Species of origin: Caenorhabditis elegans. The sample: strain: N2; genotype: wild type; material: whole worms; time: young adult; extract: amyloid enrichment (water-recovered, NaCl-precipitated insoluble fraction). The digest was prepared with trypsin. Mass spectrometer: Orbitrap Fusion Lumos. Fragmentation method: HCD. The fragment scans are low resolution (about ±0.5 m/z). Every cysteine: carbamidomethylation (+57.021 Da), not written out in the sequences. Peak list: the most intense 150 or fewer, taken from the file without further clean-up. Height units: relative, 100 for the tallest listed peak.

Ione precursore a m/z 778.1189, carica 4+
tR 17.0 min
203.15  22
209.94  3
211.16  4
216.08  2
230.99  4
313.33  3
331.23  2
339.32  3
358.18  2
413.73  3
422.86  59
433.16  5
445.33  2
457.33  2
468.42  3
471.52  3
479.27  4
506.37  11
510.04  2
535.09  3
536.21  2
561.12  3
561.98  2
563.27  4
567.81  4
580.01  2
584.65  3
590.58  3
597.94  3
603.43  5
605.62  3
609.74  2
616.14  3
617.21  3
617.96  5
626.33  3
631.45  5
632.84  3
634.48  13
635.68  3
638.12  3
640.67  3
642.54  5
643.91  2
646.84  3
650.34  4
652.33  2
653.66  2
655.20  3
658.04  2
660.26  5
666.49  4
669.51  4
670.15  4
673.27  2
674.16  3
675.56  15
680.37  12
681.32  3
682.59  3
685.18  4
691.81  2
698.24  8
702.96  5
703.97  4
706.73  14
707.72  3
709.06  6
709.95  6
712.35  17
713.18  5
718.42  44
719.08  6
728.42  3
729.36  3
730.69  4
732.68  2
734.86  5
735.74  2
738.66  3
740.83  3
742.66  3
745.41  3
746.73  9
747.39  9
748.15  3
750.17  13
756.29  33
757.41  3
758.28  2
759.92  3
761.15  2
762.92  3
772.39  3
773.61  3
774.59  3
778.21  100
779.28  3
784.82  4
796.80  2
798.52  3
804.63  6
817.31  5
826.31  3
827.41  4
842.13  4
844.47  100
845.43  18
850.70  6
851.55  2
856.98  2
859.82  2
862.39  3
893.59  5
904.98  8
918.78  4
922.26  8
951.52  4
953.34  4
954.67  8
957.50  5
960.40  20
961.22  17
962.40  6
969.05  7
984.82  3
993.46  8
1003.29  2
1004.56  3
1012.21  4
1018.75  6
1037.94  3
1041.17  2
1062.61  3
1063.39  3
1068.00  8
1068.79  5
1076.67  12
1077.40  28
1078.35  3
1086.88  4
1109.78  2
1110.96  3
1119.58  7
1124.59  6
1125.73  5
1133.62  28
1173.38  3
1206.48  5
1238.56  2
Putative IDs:
  MVDSKHPEYDHEKPDQSEIPLQSGTNK | confident
Formula: C132H205N37O48S
Cleavages seen: 9 of 26
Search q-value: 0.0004
Source protein: Protein unc-87 (unc-87, P37806)
Protein's organism: Caenorhabditis elegans
Order not shown by the fragments: V2-S4, K5-H6, P7-D15, Q16-E18, S23-K27
Matched peaks: y5 at 506.37; y6 at 634.48; y7 at 747.39; y8 at 844.47; y8 2+ at 422.86; y9 at 957.50; y26 3+ at 993.46; b4 at 433.16; b6 at 698.24; b15 2+ at 904.98; b18 2+ at 1077.40; b18 3+ at 718.42; b19 2+ at 1133.62; b19 3+ at 756.29; b6-H2O at 680.37; b18-H2O 2+ at 1068.00; a2 at 203.15; y8 M+1 at 845.43